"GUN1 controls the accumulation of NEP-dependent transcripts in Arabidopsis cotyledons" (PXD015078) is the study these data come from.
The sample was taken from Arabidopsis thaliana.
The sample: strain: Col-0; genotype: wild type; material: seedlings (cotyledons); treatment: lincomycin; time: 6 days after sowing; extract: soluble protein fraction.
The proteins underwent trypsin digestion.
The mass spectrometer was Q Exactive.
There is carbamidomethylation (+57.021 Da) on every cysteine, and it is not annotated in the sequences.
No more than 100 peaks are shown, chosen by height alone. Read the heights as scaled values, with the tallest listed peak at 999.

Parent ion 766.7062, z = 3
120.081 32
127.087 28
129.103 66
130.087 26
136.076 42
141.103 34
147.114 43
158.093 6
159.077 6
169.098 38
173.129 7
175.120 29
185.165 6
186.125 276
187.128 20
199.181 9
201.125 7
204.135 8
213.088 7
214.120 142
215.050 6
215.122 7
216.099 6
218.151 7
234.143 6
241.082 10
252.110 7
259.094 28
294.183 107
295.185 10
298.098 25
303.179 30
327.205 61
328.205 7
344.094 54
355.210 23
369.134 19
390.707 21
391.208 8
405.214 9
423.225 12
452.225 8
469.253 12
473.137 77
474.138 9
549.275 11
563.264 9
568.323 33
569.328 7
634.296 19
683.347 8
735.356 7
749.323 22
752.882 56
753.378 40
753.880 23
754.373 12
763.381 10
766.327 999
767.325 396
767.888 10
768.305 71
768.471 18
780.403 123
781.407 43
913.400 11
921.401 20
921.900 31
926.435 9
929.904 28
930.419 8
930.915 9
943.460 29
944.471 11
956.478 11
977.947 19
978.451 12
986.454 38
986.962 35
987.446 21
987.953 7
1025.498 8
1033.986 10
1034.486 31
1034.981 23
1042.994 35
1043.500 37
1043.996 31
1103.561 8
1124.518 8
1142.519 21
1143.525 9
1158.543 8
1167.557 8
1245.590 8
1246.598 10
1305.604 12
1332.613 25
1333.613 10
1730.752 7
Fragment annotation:
y1 +K 147.11
y2 +A 218.15
y3 +H 355.21
y4 +N 469.25
y5 +V 568.32
y6 +D 683.35
y7 +P 780.40
y7 2+ 390.71
y8 +Y 943.46
y10 +SQ 1158.54
y11 +S 1245.59
y12 +S 1332.61
y13 2+ +H 735.36
y16 2+ +W[Dioxidation]GN 929.90
y17 2+ +I 986.45
y18 2+ +I 1042.99
b2 +NV 214.12
b3 +I 327.21
b15 1730.75
y1-H2O 129.10
y1-NH3 130.09
y2-NH3 201.13
y4-NH3 452.23
y7-NH3 763.38
y8-NH3 926.44
y16-NH3 2+ 921.40
y17-NH3 2+ 977.95
y18-H2O 2+ 1033.99
y18-NH3 2+ 1034.49
a2 186.13
internal PD 213.09
internal SQ 216.10
internal NH 252.11
internal PDVNHA 634.30
imm Y 136.08
a2 iso1 187.13
b2 iso1 215.12
b3 iso1 328.21
y7 2+ iso1 391.21
y5 iso1 569.33
y7 iso1 781.41
y16-NH3 2+ iso1 921.90
y8 iso1 944.47
y17-NH3 2+ iso1 978.45
y17 2+ iso1 986.96
y18-NH3 2+ iso1 1034.98
y18 2+ iso1 1043.50
y18 2+ iso2 1044.00
y11 iso1 1246.60
y12 iso1 1333.61
Peptide call: NVIIW[Dioxidation]GNHSSSQYPDVNHAK (confidence 85%)
Mods: dioxidation on W5; Theoretical neutral mass: 2297.0825 Da; Error: +6.2 ppm; Matched intensity: 38%; Bonds covered: 15 of 19; Order taken from the database: N1-V2, W5-N7, S11-Q12